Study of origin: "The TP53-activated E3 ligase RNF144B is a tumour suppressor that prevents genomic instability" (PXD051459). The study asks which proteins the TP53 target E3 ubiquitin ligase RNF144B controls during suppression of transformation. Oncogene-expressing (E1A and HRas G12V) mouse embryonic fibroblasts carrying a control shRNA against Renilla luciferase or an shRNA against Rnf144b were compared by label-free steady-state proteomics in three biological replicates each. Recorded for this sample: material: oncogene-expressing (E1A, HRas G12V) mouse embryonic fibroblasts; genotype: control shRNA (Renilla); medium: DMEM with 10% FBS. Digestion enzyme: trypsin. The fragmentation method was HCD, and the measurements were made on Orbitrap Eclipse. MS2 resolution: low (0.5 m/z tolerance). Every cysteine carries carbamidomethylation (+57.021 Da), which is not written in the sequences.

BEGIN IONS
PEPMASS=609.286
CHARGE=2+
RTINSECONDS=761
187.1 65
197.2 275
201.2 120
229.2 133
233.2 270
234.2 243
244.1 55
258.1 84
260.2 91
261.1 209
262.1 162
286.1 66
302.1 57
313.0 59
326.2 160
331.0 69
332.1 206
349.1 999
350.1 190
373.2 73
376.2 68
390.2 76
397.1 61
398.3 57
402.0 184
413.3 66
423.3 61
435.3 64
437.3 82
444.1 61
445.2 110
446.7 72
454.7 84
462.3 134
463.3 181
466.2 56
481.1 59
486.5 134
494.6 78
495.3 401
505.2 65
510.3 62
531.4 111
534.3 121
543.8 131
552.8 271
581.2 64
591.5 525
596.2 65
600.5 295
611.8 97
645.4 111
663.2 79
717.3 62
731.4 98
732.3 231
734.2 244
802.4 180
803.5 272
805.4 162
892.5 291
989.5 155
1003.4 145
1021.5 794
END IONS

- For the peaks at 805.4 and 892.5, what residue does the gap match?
  They sit 87.1 apart, and that matches serine (S) (residue mass 87.0).

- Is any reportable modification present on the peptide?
  Modifications to report: none.

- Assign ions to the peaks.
  261.1 -> y3 | 534.3 -> y6 | 663.2 -> y7 | 734.2 -> y8 | 805.4 -> y9 | 892.5 -> y10 | 446.7 -> y10++ | 1021.5 -> y11 | 197.2 -> b2 | 326.2 -> b3 | 413.3 -> b4 | 187.1 -> y2-NH3 | 244.1 -> y3-NH3 | 717.3 -> y8-NH3 | 1003.4 -> y11-H2O | 466.2 -> b5-H2O | 332.1 -> y4 or y7++ | 600.5 -> precursor-H2O++

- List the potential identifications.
  PVESAAESDAGGK
Confidence in the match: 99%

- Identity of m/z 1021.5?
  The peak at m/z 1021.5 comes from y11, that is, the last 11 residues (ESAAESDAGGK), charge 1+.

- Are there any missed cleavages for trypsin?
  There are none.